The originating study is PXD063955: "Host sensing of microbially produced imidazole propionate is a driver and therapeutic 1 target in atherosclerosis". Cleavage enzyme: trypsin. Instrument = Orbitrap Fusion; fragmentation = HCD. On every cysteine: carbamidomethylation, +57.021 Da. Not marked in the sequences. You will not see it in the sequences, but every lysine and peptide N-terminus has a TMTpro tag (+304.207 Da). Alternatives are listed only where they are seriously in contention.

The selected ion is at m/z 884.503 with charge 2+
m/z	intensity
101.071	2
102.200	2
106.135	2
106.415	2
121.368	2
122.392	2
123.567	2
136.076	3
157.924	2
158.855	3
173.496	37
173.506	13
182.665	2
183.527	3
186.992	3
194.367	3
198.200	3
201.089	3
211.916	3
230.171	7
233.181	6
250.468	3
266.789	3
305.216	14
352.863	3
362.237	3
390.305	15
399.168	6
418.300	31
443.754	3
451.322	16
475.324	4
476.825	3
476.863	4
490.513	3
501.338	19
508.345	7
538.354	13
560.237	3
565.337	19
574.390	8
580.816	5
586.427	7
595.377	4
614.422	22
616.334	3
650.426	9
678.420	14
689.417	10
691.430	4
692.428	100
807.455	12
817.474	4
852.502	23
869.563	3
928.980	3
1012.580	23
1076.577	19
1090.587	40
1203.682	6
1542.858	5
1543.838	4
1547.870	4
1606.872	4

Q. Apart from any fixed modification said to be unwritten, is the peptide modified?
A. Yes; oxidation on M2.

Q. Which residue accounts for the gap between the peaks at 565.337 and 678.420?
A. Delta = 113.083; match: leucine or isoleucine (L/I) (residue mass 113.084).

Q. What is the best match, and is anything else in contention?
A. IM(ox)LPWDPSGK
Probability correct: 0.99

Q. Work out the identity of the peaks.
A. {"intact tag": 305.22, "a1": 390.31, "internal PWD": 399.17, "b1": 418.30, "y1": 451.32, "b2-CH4SO": 501.34, "y2": 508.35, "b2": 565.34, "y3": 595.38, "b3-CH4SO": 614.42, "a3": 650.43, "b3": 678.42, "y4": 692.43, "y5": 807.46, "parent-CH4SO^2": 852.50, "b6-CH4SO": 1012.58, "b6": 1076.58, "y7": 1090.59, "y8": 1203.68}